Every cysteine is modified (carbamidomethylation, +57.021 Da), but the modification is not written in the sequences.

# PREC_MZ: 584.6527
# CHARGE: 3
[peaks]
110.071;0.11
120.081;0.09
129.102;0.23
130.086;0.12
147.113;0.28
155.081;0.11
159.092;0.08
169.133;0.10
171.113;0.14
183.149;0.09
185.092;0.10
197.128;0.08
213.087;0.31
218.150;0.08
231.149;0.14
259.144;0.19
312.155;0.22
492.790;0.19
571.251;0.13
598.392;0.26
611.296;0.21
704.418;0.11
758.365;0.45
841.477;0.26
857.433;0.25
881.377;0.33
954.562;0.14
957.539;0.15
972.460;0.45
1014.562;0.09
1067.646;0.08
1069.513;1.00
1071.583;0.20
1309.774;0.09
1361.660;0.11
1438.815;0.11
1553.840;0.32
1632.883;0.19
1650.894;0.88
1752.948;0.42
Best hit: TPDEIEILHTETLLK
Estimated probability: 0.99
Runners-up: n/a
Modified residues: none | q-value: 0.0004
Ions assigned: 110.071 -> immonium H | 129.102 -> y1-H2O | 130.086 -> y1-NH3 | 147.113 -> y1 | 171.113 -> a2 | 704.418 -> y6 | 841.477 -> y7 | 954.562 -> y8 | 1067.646 -> y9 | 1309.774 -> y11 | 1361.660 -> b12-H2O | 1438.815 -> y12 | 1553.840 -> y13 | 1632.883 -> y14-H2O | 1650.894 -> y14

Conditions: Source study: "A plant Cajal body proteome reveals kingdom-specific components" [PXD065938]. organism=Nicotiana benthamiana. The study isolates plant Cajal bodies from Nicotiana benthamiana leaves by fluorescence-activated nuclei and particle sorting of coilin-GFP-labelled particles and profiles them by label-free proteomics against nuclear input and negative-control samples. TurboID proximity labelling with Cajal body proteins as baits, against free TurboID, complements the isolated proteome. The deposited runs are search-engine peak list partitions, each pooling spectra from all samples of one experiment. Sample conditions: material: leaf nuclear fractions and isolated Cajal bodies; extract: fluorescence-activated sorted nuclei and particles, crosslink reversed; method: label-free, Orbitrap Exploris 480, top20 HCD; pooled peak list. Digestion of the proteins employed trypsin. Peaks come from MaxQuant's processed lists, in which most multiply charged fragments are given as 1+.